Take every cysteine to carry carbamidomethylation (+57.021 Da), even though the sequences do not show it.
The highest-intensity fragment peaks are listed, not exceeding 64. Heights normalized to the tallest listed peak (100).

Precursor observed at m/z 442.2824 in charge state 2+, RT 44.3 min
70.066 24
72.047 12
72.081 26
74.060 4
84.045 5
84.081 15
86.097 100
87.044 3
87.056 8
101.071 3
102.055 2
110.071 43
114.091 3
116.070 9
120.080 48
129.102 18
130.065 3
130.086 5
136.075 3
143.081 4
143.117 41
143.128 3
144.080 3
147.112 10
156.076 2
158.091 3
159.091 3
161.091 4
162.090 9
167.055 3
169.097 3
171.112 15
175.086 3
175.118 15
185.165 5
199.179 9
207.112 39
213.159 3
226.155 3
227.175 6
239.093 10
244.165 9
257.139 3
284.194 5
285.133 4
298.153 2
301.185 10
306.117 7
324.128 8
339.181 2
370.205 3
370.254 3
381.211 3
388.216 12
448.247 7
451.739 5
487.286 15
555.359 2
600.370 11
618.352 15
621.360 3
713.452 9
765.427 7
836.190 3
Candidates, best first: {"GLLLVSGPK": "very high"}
Formula: C41H74N10O11
Monoisotopic mass: 882.5539 Da
Precursor error: -4.1 ppm
Bonds covered: 7 of 8
Source protein: Putative Aminomethyltransferase, glycine cleavage system T protein (NITMOv2_0944, A0A0K2G8U3)
Protein's organism: Nitrospira moscoviensis
Order not shown by the fragments: G1-L2
Marked peaks:
  70.07 imm. P
  72.08 imm. V
  84.08 imm. K-NH3
  86.10 imm. L/I
  129.10 y1-H2O
  130.09 y1-NH3
  143.12 a2
  147.11 y1
  171.11 b2
  185.17 int LV-CO
  199.18 int LL-CO
  213.16 int LV
  226.16 y2-H2O
  227.18 int LL
  244.17 y2
  284.19 b3
  301.19 y3
  370.21 y4-H2O
  388.22 y4
  487.29 y5
  600.37 y6
  713.45 y7

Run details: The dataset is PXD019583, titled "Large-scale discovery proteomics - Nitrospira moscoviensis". Organism: Nitrospira moscoviensis. Sample details: run type: fraction series; strain: M-1; genome: NZ_CP011801.1; material: cells; medium: NOB mineral salts medium with nitrite; setting: membrane bioreactor, steady state; extract: soluble protein fraction, high pH reversed-phase fractionated; fraction: high pH fraction 6. Enzyme used for proteolysis: trypsin. Note that the instrument was Q Exactive.